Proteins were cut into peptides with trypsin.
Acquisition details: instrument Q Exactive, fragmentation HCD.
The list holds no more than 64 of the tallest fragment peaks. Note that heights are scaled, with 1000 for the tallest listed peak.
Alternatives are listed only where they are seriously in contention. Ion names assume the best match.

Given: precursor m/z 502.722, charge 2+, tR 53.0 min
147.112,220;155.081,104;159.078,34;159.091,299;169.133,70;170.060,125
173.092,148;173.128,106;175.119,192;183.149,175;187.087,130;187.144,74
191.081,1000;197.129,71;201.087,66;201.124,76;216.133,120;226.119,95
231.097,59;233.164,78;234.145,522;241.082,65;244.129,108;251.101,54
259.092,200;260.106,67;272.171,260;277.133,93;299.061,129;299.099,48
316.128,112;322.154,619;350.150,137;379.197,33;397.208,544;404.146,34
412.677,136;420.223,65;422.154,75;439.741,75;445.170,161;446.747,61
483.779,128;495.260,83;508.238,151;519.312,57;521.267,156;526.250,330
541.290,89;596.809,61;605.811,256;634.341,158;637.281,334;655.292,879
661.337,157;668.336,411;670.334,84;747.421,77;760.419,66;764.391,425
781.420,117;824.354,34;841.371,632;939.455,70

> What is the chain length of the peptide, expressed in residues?
It contains 7 residues.

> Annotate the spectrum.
[(147.112, "y1"), (234.145, "y2"), (397.208, "y3"), (526.250, "y4"), (655.292, "y5"), (841.371, "y6"), (350.150, "b2"), (216.133, "y2-H2O"), (379.197, "y3-H2O"), (508.238, "y4-H2O"), (637.281, "y5-H2O"), (412.677, "y6-NH3++"), (322.154, "a2"), (231.097, "internal-EE-CO"), (241.082, "internal-EE-H2O"), (251.101, "internal-YS"), (259.092, "internal-EE"), (316.128, "internal-WE"), (404.146, "internal-EEY-H2O"), (422.154, "internal-EEY"), (445.170, "internal-WEE"), (159.091, "imm. W")]

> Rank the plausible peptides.
1) YWEEYSK [0.99]

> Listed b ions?
b2.

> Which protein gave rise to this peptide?
Cullin 2 (Cul2, D4A0H4), residues 90 to 96 (other genes whose proteins hold it: 1).